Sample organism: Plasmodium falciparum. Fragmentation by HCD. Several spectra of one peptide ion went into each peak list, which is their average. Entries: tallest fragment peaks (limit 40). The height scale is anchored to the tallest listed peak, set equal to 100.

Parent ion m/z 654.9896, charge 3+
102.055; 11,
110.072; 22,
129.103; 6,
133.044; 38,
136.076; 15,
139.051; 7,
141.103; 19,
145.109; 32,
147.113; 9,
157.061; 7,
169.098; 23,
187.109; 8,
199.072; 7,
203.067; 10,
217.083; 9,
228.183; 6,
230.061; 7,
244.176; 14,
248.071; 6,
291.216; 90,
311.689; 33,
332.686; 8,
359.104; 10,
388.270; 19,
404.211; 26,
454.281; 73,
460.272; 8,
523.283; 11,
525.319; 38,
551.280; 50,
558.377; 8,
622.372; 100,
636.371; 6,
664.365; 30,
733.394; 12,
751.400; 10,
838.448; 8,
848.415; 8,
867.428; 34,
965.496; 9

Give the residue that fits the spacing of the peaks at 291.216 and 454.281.
The gap is 163.065, which matches tyrosine (Y), residue mass 163.063.

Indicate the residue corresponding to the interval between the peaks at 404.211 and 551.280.
Measured gap 147.069 versus residue mass 147.068: a match to phenylalanine (F).

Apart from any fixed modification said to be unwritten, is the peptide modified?
Yes. The peptide carries the following: an iTRAQ 4-plex tag on the N-terminus, carbamidomethylation on C2, carbamidomethylation on C8 and an iTRAQ 4-plex tag on K14.

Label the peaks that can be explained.
291.216 y1; 454.281 y2; 525.319 y3; 622.372 y4; 311.689 y4^2; 838.448 y6; 404.211 b2; 551.280 b3; 664.365 b4; 751.400 b5; 965.496 b7; 733.394 b5-H2O; 848.415 b6-H2O; 523.283 a3; 636.371 a4; 141.103 internal PA-CO; 169.098 internal PA; 199.072 internal SE-H2O; 203.067 internal SD; 217.083 internal SE; 230.061 internal C(+57.02)S-H2O; 248.071 internal C(+57.02)S; 102.055 immonium E; 133.044 immonium C(cam); 136.076 immonium Y; 145.109 cleaved tag

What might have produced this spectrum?
(+144.10)-VC(+57.02)FLSDVC(+57.02)SEPAYK(+144.10)
Conf.: high, 99%
Also possible: -

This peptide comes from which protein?
Small ribosomal subunit protein eS12 (RPS12, O97249), residues 56 to 69.

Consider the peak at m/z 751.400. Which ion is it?
It is b5 at m/z 751.400: the first 5 residues (VCFLS), charge 1+.